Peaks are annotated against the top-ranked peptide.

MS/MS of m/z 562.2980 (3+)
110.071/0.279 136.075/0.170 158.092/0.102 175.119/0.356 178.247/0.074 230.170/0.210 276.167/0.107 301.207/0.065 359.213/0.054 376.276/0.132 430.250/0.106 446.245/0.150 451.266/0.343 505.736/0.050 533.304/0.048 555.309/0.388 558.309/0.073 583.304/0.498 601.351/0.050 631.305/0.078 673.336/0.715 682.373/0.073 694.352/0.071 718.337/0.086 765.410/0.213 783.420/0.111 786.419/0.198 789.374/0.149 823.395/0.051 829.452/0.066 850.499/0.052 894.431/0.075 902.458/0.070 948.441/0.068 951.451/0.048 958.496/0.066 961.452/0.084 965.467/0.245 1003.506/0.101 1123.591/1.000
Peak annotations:
b3: 583.304
a3: 555.309
y1: 175.119
internal-HVTL: 451.266
Imm-H: 110.071
b5-H2O: 765.410
cleaved tag: 230.170
b2: 446.245
y7: 789.374
b5: 783.420
y2: 276.167
y1-NH3: 158.092
y9: 1003.506
y6: 718.337
y5: 631.305
b4: 682.373
y8: 902.458
b1: 359.213
Proposed sequence: (tmt)-ESHVTLASPEETR
ID confidence: 0.90
Elemental formula: C68[13C]4H118N19[15N]O26
Mass error: +5.4 ppm
Bonds covered: 10 of 12
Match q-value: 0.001
Protein match: Vasorin (VASN, Q6EMK4)
Species: Homo sapiens
Observed mass: 1683.872 Da

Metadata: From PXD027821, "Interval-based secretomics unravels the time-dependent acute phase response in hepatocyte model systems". Species: Homo sapiens. Conditions of this sample: material: secretome (cell culture supernatant). Proteolytic enzyme: trypsin. Mass spectrometer used: Q Exactive.